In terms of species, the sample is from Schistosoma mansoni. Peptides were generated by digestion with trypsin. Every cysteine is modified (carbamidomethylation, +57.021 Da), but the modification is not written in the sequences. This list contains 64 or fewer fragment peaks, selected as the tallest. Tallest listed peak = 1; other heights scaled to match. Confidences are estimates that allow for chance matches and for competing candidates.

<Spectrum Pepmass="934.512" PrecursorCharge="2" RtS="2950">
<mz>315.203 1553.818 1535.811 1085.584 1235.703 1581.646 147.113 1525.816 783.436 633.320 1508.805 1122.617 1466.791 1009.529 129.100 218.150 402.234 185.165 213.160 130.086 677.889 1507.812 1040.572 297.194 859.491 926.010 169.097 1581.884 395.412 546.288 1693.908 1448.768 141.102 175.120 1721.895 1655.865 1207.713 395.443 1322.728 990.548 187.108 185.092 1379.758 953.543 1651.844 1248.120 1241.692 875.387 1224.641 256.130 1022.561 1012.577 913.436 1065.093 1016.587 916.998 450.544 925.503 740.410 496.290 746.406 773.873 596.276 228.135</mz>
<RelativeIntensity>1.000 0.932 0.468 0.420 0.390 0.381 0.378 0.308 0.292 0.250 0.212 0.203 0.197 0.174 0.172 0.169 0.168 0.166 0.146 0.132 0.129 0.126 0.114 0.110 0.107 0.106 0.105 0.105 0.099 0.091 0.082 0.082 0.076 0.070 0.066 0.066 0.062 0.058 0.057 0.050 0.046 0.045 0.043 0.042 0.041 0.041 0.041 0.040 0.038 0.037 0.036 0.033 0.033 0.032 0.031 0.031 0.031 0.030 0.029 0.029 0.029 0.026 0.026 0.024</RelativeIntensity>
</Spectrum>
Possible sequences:
  VLADDLRPELISGSSPAK, probability 99%
Modifications: none
Molecular formula: C81H138N22O28
Monoisotopic mass: 1867.0051 Da
Backbone bonds with an ion: 13 of 17
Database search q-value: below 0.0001
Measured neutral mass: 1867.009 Da
Peak annotations: 315.203 -> y3; 1553.818 -> b15; 1535.811 -> b15-H2O; 1085.584 -> y11; 1235.703 -> b11; 147.113 -> y1; 1525.816 -> a15; 783.436 -> b7; 633.320 -> y7; 1122.617 -> b10; 1466.791 -> b14; 1009.529 -> b9; 218.150 -> y2; 402.234 -> y4; 185.165 -> a2; 213.160 -> b2; 130.086 -> y1-NH3; 677.889 -> y13(2+); 297.194 -> y3-H2O; 859.491 -> y9; 169.097 -> int PA; 546.288 -> y6; 1693.908 -> a17; 1448.768 -> b14-H2O; 141.102 -> int PA-CO; 1721.895 -> b17; 1655.865 -> y16; 1207.713 -> a11; 1322.728 -> b12; 185.092 -> int SP; 1379.758 -> b13; 1241.692 -> y12; 256.130 -> int SPA; 925.503 -> precursor-H2O(2+); 496.290 -> int LRPE; 746.406 -> y8